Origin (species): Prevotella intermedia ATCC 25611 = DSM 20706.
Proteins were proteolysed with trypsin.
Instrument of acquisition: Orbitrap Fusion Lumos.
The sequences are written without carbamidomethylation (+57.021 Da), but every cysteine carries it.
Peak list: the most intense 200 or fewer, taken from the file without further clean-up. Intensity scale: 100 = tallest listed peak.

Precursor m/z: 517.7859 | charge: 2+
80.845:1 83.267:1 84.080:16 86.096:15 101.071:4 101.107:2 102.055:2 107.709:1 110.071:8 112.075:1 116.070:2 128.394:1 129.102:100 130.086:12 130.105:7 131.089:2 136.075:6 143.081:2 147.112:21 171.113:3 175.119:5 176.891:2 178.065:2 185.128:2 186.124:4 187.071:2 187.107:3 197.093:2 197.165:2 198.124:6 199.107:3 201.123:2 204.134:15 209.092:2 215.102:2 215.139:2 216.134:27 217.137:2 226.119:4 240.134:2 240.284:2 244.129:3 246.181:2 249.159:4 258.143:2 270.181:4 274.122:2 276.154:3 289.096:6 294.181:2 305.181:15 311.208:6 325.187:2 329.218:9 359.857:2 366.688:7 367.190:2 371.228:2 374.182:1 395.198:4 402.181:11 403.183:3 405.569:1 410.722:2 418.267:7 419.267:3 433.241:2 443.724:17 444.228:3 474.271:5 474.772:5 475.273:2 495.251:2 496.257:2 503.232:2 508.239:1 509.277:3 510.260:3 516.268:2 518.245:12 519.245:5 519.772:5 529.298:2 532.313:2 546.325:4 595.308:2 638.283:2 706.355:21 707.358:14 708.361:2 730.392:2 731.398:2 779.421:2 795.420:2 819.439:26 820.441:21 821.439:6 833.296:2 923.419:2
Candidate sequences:
* SKICQITGK - 99%
Modified residues: only the fixed ones | Monoisotopic mass: 1033.5590 Da | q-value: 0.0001 | Protein match: Large ribosomal subunit protein bL28 (rpmB, A0A2G8I208) | Taxon: Prevotella intermedia | Residues the ladder does not order: none
Labelled peaks:
imm(K-NH3): 84.080
imm(L/I): 86.096
imm(Q): 101.071
imm(K): 101.107
y1-H2O: 129.102
y1-NH3: 130.086
y1-H2O iso1: 130.105
y1-NH3 iso1: 131.089
y1: 147.112
y2-H2O: 186.124
y2-NH3: 187.107
b2-H2O: 198.124
b2-NH3: 199.107
y4-NH3²⁺: 201.123
y2: 204.134
internal-IT: 215.139
b2: 216.134
b2 iso1: 217.137
internal-IC: 274.122
internal-CQ: 289.096
y3: 305.181
b3-H2O: 311.208
b3: 329.218
internal-ICQ: 402.181
internal-ICQ iso1: 403.183
y4: 418.267
y4 iso1: 419.267
y8²⁺: 474.271
y8²⁺ iso1: 474.772
y8²⁺ iso2: 475.273
internal-CQIT: 503.232
precursor-NH3²⁺: 509.277
y5-NH3: 529.298
y5: 546.325
y6: 706.355
y6 iso1: 707.358
y6 iso2: 708.361
b6: 730.392
y7: 819.439
y7 iso1: 820.441
y7 iso2: 821.439